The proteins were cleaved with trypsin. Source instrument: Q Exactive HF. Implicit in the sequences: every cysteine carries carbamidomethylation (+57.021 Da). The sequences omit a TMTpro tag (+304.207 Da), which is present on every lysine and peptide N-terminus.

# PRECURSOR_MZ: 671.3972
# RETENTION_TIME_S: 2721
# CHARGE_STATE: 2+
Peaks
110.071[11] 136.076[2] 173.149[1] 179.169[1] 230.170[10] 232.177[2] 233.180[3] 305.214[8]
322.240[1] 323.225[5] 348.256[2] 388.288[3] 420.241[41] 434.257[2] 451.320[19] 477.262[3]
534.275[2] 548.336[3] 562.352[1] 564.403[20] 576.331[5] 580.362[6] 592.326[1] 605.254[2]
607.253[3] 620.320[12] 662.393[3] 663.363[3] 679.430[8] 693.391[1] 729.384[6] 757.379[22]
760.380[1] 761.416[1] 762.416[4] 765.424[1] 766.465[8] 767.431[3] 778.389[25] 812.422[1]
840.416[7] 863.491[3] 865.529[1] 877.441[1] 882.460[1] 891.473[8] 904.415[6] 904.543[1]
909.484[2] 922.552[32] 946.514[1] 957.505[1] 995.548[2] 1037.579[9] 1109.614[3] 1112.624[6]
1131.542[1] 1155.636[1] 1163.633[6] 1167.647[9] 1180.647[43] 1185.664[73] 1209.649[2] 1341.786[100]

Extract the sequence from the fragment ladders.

From precursor m/z 671.3972 and charge 2+, the neutral mass comes to 1340.780 Da.

Take water plus a proton (19.018) as the start and read the y series from the C-terminus:
y1 451.320: +432.302 = K(+304.21)
y2 564.403: +113.083 = L/I
y3 679.430: +115.027 = D
y4 766.465: +87.035 = S
y5 865.529: +99.064 = V
y6 922.552: +57.023 = G
The gap from the last y ion to the whole peptide (MH+) is 419.24, which corresponds to a gap consistent with D, after taking off the terminal +304.21

b ions in order from the N-terminus, measured from a proton (1.007):
b1 420.241: +419.234 = a gap consistent with D, after taking off the terminal +304.21
b2 477.262: +57.021 = G
b3 576.331: +99.069 = V
b4 663.363: +87.032 = S
b5 778.389: +115.026 = D
b6 891.473: +113.084 = L/I
(MH+ - H2O) less the final b ion: 432.30 = K(+304.21)

The steps fix <419.234>GVSDLK, where a mass stands for residues that they leave open. Read L as L or I.

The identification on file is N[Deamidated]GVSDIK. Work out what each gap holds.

419.234 = [TMTpro]-N[Deamidated] (calculated 419.234)
Whole peptide: calculated 1340.780 Da, measured 1340.780.

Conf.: confident, 99%
Assignments:
305.214	intact tag
420.241	b1+
451.320	y1+
477.262	b2+
548.336	a3+
564.403	y2+
576.331	b3+
662.393	prec-H2O++
663.363	b4+
679.430	y3+
760.380	b5-H2O+
766.465	y4+
778.389	b5+
865.529	y5+
891.473	b6+
904.543	y6-H2O+
922.552	y6+
1341.786	prec+